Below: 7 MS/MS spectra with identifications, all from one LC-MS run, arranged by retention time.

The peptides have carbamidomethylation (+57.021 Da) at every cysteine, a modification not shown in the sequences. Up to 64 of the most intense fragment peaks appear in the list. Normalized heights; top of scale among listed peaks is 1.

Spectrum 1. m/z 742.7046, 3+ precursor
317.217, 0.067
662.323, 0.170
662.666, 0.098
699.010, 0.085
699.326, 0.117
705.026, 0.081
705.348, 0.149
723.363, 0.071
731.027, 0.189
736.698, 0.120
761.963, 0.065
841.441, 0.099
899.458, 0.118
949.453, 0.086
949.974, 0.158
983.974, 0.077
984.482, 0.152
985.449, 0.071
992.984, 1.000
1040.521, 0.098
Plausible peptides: {"LQSTDEQKKEQEQHAEGLK": "strong, 90%"}
Mods: none
Chemical formula: C92H152N28O36
Error: -0.2 ppm
Peaks accounted for: y17 2+ (992.984) | y17-NH3 2+ (984.482) | parent-H2O 3+ (736.698) | y14 2+ (841.441) | b18 2+ (1040.521) | y16 2+ (949.453) | b17 2+ (983.974) | y3 (317.217)

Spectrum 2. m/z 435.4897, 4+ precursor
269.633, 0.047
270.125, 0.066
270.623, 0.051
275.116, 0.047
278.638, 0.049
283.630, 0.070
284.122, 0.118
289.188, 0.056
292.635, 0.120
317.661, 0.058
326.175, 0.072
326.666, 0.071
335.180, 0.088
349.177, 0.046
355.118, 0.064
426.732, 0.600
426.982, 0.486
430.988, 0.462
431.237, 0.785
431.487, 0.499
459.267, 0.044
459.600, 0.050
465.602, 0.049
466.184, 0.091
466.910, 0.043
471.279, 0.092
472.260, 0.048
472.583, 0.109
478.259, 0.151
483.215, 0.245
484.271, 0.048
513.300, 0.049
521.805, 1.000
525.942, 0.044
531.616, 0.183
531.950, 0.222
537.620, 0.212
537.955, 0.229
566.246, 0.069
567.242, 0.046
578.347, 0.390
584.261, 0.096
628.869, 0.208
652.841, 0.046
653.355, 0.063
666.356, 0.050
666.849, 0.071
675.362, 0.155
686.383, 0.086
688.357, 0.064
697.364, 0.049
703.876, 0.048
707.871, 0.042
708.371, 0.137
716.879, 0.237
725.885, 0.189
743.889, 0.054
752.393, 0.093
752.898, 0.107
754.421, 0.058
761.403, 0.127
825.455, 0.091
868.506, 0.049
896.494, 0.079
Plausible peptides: {"KCGHTITVRPAGATAAK": "very strong, 99%"}
Mods: only the fixed ones
Chemical formula: C73H127N25O22S
Error: -0.6 ppm
Peaks accounted for: y11 2+ (521.805) | parent-NH3 4+ (431.237) | parent-NH3 4+ iso1 (431.487) | parent-H2O 4+ (430.988) | y12 2+ (578.347) | b4 (483.215) | b14-H2O 2+ (716.879) | y16 3+ iso1 (537.955) | b16 3+ iso1 (531.950) | y16 3+ (537.620) | y13 2+ (628.869) | b14 2+ (725.885) | b16 3+ (531.616) | b13 2+ (675.362) | b15 2+ (761.403) | b5 2+ (292.635) | b5-NH3 2+ (284.122) | b15-H2O 2+ iso1 (752.898) | b5 (584.261) | b15-H2O 2+ (752.393) | y10 2+ (471.279) | y9-NH3 (825.455) | b4-NH3 (466.184) | y8-NH3 2+ (335.180) | y8 (686.383) | b13-NH3 2+ (666.849) | b5-H2O 2+ (283.630) | b5-H2O (566.246) | int(CGH) (355.118) | y3 (289.188) | b13-H2O 2+ (666.356) | y15 3+ (484.271) | b6 2+ (349.177)

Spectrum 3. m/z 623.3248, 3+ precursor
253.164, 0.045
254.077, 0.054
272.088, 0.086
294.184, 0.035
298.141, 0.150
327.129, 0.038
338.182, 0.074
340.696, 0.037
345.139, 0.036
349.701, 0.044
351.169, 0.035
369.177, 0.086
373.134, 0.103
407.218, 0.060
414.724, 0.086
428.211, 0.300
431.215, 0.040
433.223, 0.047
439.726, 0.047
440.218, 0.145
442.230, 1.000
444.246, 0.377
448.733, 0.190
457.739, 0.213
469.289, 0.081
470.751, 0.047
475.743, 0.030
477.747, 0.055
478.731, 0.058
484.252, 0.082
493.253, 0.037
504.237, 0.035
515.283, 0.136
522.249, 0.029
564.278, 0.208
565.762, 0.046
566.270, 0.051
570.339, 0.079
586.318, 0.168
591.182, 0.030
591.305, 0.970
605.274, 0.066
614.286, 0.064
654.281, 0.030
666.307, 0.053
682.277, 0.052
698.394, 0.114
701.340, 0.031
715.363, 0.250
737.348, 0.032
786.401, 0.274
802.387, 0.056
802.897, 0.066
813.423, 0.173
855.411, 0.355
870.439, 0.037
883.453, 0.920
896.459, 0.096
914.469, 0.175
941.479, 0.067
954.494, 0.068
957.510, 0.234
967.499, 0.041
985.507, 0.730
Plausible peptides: {"LRAQTQDTAPAEAAPEAK": "very strong, 99%"}
Mods: none
Chemical formula: C78H130N24O29
Error: +4.8 ppm
Peaks accounted for: y9 2+ (442.230) | y9 (883.453) | b9 (985.507) | y4 (444.246) | y8 (786.401) | y7 (715.363) | a9 (957.510) | b8 2+ (457.739) | b8-H2O 2+ (448.733) | b8 (914.469) | b7 (813.423) | y6 (586.318) | int(PAE) (298.141) | y5 (515.283) | b6 (698.394) | b8-H2O (896.459) | int(APAE) (369.177) | b9-H2O 2+ (484.252) | b4 (469.289) | b5 (570.339) | y10 (954.494) | b7 2+ (407.218) | y10 2+ (477.747) | y9-H2O 2+ (433.223) | b2-NH3 (253.164) | b6 2+ (349.701) | b9-H2O (967.499) | int(TQD-H2O) (327.129) | b9 2+ (493.253) | b6-H2O 2+ (340.696) | int(TQD) (345.139)

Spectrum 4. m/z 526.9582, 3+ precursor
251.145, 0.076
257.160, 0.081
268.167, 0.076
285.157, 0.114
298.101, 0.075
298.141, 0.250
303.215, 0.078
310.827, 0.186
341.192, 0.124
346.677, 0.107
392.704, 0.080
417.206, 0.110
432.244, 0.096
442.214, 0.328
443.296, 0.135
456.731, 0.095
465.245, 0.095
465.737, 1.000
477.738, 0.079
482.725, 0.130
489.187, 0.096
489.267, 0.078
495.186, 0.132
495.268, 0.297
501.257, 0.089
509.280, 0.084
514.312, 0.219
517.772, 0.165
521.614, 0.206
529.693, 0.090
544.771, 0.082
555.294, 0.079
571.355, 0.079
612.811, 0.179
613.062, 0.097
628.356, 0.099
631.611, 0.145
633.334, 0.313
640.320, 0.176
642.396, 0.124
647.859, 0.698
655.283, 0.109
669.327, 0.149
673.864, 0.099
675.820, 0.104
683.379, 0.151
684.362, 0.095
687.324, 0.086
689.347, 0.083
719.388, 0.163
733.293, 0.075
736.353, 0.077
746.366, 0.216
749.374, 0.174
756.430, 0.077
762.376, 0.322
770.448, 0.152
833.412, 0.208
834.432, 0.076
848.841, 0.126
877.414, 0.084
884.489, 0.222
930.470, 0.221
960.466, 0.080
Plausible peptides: {"AAAAPEAINGAAGAPAKK": "strong, 90%"}
Mods: none
Chemical formula: C68H115N21O22
Error: +0.1 ppm
Peaks accounted for: y14 2+ (647.859) | y10 (884.489) | y9 (770.448) | y15 2+ (683.379) | y4 (443.296) | y7 (642.396) | b4 (285.157) | a4 (257.160) | y6 (571.355)

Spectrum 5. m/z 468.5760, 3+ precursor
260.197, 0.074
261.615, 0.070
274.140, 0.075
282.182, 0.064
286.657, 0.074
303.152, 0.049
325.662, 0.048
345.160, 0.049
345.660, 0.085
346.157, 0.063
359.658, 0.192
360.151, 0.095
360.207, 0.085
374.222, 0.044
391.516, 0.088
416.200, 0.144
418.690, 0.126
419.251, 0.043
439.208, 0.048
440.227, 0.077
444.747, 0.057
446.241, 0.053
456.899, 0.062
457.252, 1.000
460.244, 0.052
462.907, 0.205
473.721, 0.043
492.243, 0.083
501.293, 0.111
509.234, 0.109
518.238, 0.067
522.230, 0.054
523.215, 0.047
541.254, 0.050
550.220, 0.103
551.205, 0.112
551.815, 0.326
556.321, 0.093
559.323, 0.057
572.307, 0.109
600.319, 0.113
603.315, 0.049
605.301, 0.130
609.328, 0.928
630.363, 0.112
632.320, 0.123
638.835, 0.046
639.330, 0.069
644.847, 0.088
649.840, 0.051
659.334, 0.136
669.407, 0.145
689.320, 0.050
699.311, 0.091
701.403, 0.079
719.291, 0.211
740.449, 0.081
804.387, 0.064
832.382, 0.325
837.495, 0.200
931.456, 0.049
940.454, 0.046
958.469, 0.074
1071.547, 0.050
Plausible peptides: {"DADTLRGENATLK": "very strong, 99%"}
Mods: none
Chemical formula: C57H98N18O23
Error: +0.7 ppm
Peaks accounted for: y11 2+ (609.328) | y10 2+ (551.815) | y11-H2O 2+ (600.319) | y9 2+ (501.293) | y12 2+ (644.847) | y2 (260.197) | y8 2+ (444.747)

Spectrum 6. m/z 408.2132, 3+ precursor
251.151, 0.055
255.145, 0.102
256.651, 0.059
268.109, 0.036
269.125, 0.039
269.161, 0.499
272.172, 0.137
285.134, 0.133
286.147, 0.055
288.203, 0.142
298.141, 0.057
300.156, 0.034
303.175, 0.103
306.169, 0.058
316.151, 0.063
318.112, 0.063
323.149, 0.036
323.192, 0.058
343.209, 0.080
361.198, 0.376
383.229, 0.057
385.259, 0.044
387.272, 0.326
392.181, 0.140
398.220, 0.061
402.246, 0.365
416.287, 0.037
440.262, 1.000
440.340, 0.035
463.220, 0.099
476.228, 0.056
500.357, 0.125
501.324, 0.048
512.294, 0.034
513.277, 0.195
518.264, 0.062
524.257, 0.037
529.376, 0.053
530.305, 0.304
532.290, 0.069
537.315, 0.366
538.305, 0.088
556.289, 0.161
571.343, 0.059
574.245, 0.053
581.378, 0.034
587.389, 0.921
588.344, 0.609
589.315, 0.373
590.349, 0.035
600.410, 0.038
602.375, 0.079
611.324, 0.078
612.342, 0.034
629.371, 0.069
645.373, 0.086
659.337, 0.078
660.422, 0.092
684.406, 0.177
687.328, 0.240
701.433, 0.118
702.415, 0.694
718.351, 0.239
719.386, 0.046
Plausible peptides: {"YLDAMVQVQR": "strong, 90%"}
Mods: none
Chemical formula: C53H87N15O16S
Error: +0.1 ppm
Peaks accounted for: y3 (402.246) | y4 (530.305) | y4-NH3 (513.277) | b3 (392.181) | y2 (303.175) | b4 (463.220) | y5 (629.371) | y2-NH3 (286.147) | y5-NH3 (612.342) | y4-H2O (512.294)
Likely interfering peptide: FHLTGMPPAPR/3 at m/z 408.55, with y2 (272.172) | b2 (285.134) | y3 (343.209) | b3 (398.220) | y4 (440.262) | y5 (537.315) | b5 (556.289) | b6 (687.328)

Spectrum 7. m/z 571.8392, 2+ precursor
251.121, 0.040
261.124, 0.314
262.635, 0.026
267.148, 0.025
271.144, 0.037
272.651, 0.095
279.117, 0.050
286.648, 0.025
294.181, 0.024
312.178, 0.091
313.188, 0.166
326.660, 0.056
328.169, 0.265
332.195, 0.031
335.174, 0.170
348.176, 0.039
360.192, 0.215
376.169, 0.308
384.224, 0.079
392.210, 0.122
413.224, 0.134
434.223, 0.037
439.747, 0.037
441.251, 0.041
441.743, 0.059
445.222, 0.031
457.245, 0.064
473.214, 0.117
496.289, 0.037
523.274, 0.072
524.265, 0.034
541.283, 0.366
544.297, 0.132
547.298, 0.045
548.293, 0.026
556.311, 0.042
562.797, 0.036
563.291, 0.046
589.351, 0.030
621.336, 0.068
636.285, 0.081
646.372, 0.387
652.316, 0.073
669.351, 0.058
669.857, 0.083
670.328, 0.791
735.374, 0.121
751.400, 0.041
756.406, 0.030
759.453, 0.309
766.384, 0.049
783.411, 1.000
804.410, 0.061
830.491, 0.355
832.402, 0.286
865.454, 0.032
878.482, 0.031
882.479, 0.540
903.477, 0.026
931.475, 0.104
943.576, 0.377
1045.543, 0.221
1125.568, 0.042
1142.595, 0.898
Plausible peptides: {"AQLALGMVALR": "very strong, 99%"}
Mods: none
Chemical formula: C50H91N15O13S
Error: -0.3 ppm
Peaks accounted for: y6 (646.372) | y9 (943.576) | y8 (830.491) | y7 (759.453) | b3 (313.188) | b4 (384.224) | y5 (589.351)

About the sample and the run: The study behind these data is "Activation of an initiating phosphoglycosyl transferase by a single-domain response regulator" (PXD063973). In terms of species, the sample is from Myxococcus xanthus DK 1622. Sample details: strain: DK1622 background; material: cells. The digestion used trypsin. MS2 spectra: HCD, acquired on Orbitrap Exploris 480.